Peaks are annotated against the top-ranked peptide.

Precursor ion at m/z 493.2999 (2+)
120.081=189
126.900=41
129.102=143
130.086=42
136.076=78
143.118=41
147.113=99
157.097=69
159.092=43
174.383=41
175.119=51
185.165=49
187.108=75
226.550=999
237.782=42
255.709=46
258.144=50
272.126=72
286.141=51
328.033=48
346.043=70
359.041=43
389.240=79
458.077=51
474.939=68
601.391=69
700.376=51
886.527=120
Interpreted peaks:
y1	147.113
y3	389.240
y5	601.391
y8	886.527
b2	157.097
b3	272.126
y1-NH3	130.086
y2-H2O	258.144
a2	129.102
int(GDL)	286.141
Suggested sequence: VGDLVLLEK (confident)
Modifications: none
Elemental formula: C45H80N10O14
Calculated monoisotopic mass: 984.5855 Da
Precursor error: -0.3 ppm
Intensity explained: 28%
Bonds covered: 6 of 8
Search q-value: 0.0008
From protein: Phospholipid-transporting ATPase (FOMPIDRAFT_1053457, S8FCI9)

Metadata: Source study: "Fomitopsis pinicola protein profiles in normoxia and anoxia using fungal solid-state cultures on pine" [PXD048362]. This one is from Fomitopsis pinicola. Digestion was done with trypsin. Mass spectrometer: Orbitrap Exploris 480.